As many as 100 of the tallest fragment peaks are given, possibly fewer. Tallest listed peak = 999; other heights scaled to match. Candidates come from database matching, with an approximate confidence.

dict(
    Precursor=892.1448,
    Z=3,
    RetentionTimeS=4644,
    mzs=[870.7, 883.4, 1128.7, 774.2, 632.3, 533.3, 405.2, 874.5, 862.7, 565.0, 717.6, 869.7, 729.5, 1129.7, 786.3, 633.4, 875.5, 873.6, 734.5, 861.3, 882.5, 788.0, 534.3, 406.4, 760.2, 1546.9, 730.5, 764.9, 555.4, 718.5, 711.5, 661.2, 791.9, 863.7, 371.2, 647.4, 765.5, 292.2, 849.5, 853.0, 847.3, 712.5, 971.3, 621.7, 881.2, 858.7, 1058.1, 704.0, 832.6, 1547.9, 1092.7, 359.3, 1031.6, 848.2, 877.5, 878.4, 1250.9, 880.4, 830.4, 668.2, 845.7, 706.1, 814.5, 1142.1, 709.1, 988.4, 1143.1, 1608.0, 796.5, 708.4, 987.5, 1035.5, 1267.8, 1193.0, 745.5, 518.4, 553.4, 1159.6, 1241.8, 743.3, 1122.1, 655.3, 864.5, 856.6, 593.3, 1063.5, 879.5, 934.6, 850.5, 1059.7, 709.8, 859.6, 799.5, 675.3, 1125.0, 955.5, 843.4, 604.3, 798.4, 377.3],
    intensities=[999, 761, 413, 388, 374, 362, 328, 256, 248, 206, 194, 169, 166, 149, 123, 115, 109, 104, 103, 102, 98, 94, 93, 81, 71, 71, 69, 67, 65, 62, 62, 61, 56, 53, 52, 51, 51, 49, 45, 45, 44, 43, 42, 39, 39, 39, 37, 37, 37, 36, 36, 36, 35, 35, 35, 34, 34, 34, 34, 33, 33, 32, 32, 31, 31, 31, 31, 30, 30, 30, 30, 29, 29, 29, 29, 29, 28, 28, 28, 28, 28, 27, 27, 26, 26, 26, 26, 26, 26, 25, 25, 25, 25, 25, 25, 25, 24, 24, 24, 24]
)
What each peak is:
- 565.0: y10^2
- 621.7: y11^2
- 647.4: y5
- 717.6: b12^2
- 734.5: y6
- 774.2: b13^2
- 870.7: b15^2
- 934.6: y8
- 955.5: b8-H2O
- 971.3: b17^2
- 1031.6: y9
- 1128.7: y10
- 1129.7: y10+i
- 1241.8: y11
- 1250.9: b22^2
- 1546.9: b13
- 1547.9: b13+i
Matches: {"ERLPDYAQSIFILPPSLSTLEER": 0.99}
Matched intensity: 32%; Bonds covered: 7 of 22; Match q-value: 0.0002; Source protein: Guanylate kinase (gmk, A0A1E7YNH2); Residues: 113-135; Species: Acidithiobacillus caldus; Observed mass: 2673.413 Da; Residues whose order the peaks leave open: E1-I12, S16-L17, T19-E22

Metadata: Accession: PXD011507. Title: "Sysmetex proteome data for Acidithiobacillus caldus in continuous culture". Material from Acidithiobacillus caldus was analysed. The sample: strain: DSM 8584; genome: GCF_000175575.2; setting: axenic continuous culture, 38 °C; medium: Mackintosh basal salt medium with 5 mM potassium tetrathionate, pH 2.0. Protease for the digest: trypsin. These are CID spectra acquired on LTQ Orbitrap Elite. Fragment m/z values are accurate only to about 0.5.